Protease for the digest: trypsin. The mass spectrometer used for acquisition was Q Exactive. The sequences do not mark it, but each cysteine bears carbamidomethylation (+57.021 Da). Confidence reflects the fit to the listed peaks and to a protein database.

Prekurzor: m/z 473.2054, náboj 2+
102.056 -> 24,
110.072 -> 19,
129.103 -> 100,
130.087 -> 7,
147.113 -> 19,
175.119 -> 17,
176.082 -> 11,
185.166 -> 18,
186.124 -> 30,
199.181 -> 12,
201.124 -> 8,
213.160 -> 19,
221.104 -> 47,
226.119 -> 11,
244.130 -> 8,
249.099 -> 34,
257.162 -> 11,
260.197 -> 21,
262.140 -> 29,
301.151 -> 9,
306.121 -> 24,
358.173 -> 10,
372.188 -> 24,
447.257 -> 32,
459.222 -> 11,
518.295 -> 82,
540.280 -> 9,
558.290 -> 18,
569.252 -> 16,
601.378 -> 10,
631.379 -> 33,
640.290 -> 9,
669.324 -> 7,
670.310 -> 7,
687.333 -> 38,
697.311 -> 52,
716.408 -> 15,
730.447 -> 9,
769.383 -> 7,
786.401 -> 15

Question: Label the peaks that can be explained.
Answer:
175.119 → y1 +R
569.252 → y4 +FCS
640.290 → y5 +A
697.311 → y6 +G
249.099 → b2 +(-17.03)-QH
306.121 → b3 +G
221.104 → a2
110.072 → Imm-H

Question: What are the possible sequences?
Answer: (-17.03)-QHGAFCSR
Assignment confidence: confident, 99%
Another precursor seems to contribute: KNDTVEVIAGKDK (3+, m/z 472.93): y1 147.113, y2 262.140, b3 358.173, y4 447.257, b4 459.222, y5 518.295, b5 558.290, y6 631.379, b6 687.333, y7 730.447, b7 786.401